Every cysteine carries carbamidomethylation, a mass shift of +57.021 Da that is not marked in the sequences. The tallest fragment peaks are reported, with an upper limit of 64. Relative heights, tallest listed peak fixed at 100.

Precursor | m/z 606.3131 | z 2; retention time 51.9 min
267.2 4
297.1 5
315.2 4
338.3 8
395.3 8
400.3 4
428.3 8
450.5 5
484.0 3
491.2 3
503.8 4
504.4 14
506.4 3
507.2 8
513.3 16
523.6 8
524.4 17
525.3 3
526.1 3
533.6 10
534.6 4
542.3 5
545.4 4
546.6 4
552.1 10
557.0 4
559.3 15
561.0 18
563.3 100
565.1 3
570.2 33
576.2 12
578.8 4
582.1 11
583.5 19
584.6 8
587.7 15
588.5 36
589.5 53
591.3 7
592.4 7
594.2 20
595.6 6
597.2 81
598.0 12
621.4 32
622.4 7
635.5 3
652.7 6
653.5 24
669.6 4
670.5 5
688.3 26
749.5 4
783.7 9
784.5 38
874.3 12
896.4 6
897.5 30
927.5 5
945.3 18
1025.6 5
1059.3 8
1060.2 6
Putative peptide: VSQLMEWANK[Label:13C(6)] (confidence 99%)
Bond coverage: 9 of 9
Protein match: Dolichyl-diphosphooligosaccharide--protein glycosyltransferase subunit MAGT1 (Magt1, Q9CQY5)
Measured neutral mass: 1210.612 Da
Assigned peaks:
267.2 4 y2
297.1 5 b3-H2O
315.2 4 b3
338.3 8 y3
395.3 8 n/a
400.3 4 a4
428.3 8 b4
450.5 5 n/a
484.0 3 n/a
491.2 3 n/a
503.8 4 n/a
504.4 14 y8-H2O^2
506.4 3 y4-H2O
507.2 8 y4-NH3
513.3 16 y8^2
523.6 8 n/a
524.4 17 y4
525.3 3 y4 M+1
526.1 3 n/a
533.6 10 n/a
534.6 4 n/a
542.3 5 b5-NH3
545.4 4 n/a
546.6 4 n/a
552.1 10 n/a
557.0 4 y9^2
559.3 15 b5
561.0 18 n/a
563.3 100 n/a
565.1 3 n/a
570.2 33 n/a
576.2 12 n/a
578.8 4 n/a
582.1 11 n/a
583.5 19 n/a
584.6 8 n/a
587.7 15 n/a
588.5 36 n/a
589.5 53 n/a
591.3 7 n/a
592.4 7 n/a
594.2 20 n/a
595.6 6 n/a
597.2 81 p-H2O^2
598.0 12 n/a
621.4 32 n/a
622.4 7 n/a
635.5 3 n/a
652.7 6 n/a
653.5 24 y5
669.6 4 n/a
670.5 5 n/a
688.3 26 b6
749.5 4 n/a
783.7 9 n/a
784.5 38 y6
874.3 12 b7
896.4 6 n/a
897.5 30 y7
927.5 5 b8-H2O
945.3 18 b8
1025.6 5 y8
1059.3 8 b9
1060.2 6 b9 M+1

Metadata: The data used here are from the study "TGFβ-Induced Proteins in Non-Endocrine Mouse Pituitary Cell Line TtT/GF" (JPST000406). Taxon: Mus musculus. The peptides come from proteins digested with trypsin. Acquired on LTQ Orbitrap. Fragment tolerance: 0.5 m/z.